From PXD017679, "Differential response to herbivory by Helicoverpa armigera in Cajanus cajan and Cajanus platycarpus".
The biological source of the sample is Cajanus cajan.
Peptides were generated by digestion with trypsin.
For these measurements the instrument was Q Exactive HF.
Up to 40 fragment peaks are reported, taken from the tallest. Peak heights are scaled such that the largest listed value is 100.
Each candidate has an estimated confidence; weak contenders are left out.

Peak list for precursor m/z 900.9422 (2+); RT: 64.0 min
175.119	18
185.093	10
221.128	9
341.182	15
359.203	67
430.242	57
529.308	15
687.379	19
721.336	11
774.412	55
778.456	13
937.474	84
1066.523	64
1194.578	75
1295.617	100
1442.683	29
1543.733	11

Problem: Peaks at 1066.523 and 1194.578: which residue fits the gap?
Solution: It works out to 128.055, which fits glutamine (Q) (residue mass 128.059).

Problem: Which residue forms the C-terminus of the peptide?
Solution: Arginine (R).

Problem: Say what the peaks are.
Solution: 1295.62 -> y12+, 937.47 -> y9+, 1194.58 -> y11+, 359.20 -> y3+, 1066.52 -> y10+, 430.24 -> y4+, 774.41 -> y8+, 1442.68 -> b14+, 687.38 -> y7+, 175.12 -> y1+, 341.18 -> b4-H2O+, 529.31 -> y5+, 1543.73 -> y14+, 185.09 -> int(PS)

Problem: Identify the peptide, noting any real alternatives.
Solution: GVTTFTQEYSSAVAPSR [99%]

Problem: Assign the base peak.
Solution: m/z 1295.617 corresponds to y12+, i.e. the last 12 residues (TQEYSSAVAPSR), charge 1+.

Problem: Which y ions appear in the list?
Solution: y1, y3, y4, y5, y7, y8, y9, y10, y11, y12 and y14.